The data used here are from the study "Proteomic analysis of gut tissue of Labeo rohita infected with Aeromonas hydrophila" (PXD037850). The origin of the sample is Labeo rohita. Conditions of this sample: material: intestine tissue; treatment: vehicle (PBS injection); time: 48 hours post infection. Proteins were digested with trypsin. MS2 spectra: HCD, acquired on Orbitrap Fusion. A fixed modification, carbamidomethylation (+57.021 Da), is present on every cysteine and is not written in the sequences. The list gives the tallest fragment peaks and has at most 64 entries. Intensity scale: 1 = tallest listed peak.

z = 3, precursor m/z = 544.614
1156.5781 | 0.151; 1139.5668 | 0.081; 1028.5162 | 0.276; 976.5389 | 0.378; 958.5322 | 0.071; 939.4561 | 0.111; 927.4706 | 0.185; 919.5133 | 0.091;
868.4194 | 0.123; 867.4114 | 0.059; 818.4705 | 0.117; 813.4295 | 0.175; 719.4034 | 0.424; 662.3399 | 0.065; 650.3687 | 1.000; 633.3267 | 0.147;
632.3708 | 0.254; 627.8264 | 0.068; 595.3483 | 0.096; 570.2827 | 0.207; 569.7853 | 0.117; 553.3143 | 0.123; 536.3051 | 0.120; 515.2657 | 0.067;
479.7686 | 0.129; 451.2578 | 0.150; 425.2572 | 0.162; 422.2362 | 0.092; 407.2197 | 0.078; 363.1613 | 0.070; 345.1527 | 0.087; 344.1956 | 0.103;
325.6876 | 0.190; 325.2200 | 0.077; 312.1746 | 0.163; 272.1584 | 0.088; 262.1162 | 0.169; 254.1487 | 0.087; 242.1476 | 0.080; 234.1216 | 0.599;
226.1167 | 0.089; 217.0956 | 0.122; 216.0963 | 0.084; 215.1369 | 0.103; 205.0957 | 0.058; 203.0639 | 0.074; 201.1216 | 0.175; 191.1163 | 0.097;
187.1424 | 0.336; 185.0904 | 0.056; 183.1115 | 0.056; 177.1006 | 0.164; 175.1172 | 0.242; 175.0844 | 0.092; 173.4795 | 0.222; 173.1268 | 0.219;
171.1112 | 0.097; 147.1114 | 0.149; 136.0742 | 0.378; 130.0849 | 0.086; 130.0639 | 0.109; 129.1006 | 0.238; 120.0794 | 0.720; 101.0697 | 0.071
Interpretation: NFTLQTNYPQLHR, probability 0.99
Formula: C73H110N22O21 | Bonds covered: 11 of 12 | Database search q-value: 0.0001 | Protein match: Synaptopodin-2 (H4Q32_005278, A0ABQ8N0C9) | Position in protein: 802-814
Ions assigned:
- 175.1172: y1
- 312.1746: y2
- 425.2572: y3
- 553.3143: y4
- 650.3687: y5
- 325.6876: y5++
- 813.4295: y6
- 407.2197: y6++
- 927.4706: y7
- 1028.5162: y8
- 1156.5781: y9
- 262.1162: b2
- 363.1613: b3
- 569.7853: y9-H2O++
- 570.2827: y9-NH3++
- 345.1527: b3-H2O
- 234.1216: a2
- 187.1424: int. TL-CO
- 215.1369: int. TL
- 216.0963: int. TN
- 226.1167: int. PQ
- 242.1476: int. LQ
- 101.0697: imm(Q)
- 120.0794: imm(F)
- 136.0742: imm(Y)
Probably mixed in: IGTVSPLFQK [z=2] - y1 147.1114, b2 171.1112, b3 272.1584, y3 422.2362, y5 632.3708, y6 719.4034, y7 818.4705, y8 919.5133, y9 976.5389